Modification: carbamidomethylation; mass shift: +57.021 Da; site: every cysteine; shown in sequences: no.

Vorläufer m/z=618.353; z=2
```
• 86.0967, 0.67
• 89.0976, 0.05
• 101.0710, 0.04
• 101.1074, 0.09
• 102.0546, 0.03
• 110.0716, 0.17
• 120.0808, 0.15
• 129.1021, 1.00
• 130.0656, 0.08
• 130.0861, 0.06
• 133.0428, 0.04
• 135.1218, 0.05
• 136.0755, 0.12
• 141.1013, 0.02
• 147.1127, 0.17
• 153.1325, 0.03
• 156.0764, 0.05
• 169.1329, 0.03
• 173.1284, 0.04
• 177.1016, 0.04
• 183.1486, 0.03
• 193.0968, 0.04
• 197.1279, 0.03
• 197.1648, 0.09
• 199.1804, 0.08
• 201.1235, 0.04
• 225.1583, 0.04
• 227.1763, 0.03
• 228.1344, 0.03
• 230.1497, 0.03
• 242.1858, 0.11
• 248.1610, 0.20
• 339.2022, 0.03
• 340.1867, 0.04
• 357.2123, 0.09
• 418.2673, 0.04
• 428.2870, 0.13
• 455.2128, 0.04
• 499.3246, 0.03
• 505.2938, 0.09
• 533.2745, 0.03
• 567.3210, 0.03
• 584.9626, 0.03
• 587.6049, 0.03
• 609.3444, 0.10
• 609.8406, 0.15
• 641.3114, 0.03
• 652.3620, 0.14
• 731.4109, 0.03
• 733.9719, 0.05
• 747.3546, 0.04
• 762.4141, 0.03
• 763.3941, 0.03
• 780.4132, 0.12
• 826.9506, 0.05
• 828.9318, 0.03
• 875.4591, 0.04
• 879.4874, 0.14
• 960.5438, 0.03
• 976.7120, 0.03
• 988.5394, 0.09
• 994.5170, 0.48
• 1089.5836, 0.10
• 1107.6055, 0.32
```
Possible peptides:
1. KLDVQFSGLTK: 0.99
Modifications: none; Theoretical neutral mass: 1234.6921 Da; Bonds covered: 10 of 10; Protein's organism: Homo sapiens
Annotation: 86.0967 is immonium L/I, 101.0710 is immonium Q, 101.1074 is a1, 120.0808 is immonium F, 129.1021 is y1-18, 130.0861 is y1-17, 147.1127 is y1, 225.1583 is b2-17, 228.1344 is int(VQ), 230.1497 is y2-18, 242.1858 is b2, 248.1610 is y2, 339.2022 is b3-18, 340.1867 is b3-17, 357.2123 is b3, 418.2673 is y4, 505.2938 is y5, 567.3210 is b5-17, 609.3444 is p-18^2+, 609.8406 is p-17^2+, 652.3620 is y6, 731.4109 is b6, 762.4141 is y7-18, 763.3941 is y7-17, 780.4132 is y7, 875.4591 is b8, 879.4874 is y8, 960.5438 is a9, 988.5394 is b9, 994.5170 is y9, 1089.5836 is b10, 1107.6055 is y10

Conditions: The sample was obtained from Homo sapiens. Sample conditions: strain: HCA2-hTert; material: primary fibroblasts; genotype: ATG7 knockout; treatment: heavy SILAC labeling (13C6 Arg, 13C6 Lys); time: 4 days of labeling; medium: SILAC MEM with 15% dialyzed FBS; setting: confluent quiescent culture. MS2 fragmentation method: HCD.